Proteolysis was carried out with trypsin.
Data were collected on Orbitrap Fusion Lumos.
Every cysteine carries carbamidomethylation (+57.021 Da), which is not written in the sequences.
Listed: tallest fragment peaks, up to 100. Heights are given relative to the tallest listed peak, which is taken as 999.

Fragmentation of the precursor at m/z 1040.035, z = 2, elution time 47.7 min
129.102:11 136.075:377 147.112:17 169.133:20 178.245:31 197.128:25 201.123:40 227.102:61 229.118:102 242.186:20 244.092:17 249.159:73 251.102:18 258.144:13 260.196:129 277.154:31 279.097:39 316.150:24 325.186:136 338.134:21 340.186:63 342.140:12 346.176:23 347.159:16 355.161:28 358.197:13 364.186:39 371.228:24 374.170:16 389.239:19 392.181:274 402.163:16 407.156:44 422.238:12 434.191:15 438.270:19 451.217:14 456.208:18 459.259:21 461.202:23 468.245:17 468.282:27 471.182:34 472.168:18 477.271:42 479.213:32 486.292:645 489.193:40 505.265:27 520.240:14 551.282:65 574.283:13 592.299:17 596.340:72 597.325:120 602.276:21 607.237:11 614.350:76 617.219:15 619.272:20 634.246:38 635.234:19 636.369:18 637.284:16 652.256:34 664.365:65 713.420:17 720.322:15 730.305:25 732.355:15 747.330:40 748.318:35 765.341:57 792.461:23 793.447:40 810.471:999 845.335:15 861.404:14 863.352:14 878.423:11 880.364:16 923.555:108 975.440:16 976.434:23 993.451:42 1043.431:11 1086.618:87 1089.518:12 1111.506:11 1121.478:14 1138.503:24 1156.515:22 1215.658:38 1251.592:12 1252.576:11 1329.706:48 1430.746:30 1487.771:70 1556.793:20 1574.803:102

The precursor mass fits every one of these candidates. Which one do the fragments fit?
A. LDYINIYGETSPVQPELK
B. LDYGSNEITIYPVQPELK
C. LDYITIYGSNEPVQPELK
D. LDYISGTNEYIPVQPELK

(D)

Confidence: firm, 99%
Peak annotations: y1 147.112, y2 260.196, y3 389.239, y4 486.292, y5 614.350, y6 713.420, y7 810.471, y8 923.555, y9 1086.618, y10 1215.658, y11 1329.706, y12 1430.746, y13 1487.771, y14 1574.803, b2 229.118, b3 392.181, b4 505.265, b5 592.299, b9 993.451, b10 1156.515, y1-18 129.102, y2-18 242.186, y3-18 371.228, y4-18 468.282, y5-18 596.340, y5-17 597.325, y7-18 792.461, y7-17 793.447, y14-18 1556.793, b3-18 374.170, b5-18 574.283, b7-18 732.355, b9-18 975.440, b9-17 976.434, b10-18 1138.503, b11-18 1251.592, b11-17 1252.576, a2 201.123, a3 364.186, a4 477.271, internal PV-28 169.133, internal PV 197.128, internal PE 227.102, internal NE 244.092, internal YI-28 249.159, internal DY-28 251.102, internal ISG 258.144, internal YI 277.154, internal DY 279.097, internal PVQ 325.186, internal PEL 340.186, internal QPE 355.161, internal GTNE 402.163, internal NEY 407.156, internal PVQP 422.238, internal IPVQ 438.270, internal QPEL 468.245, internal DYIS 479.213, internal NEYI 520.240, internal PVQPE 551.282, internal PVQPEL 664.365, immonium Y 136.075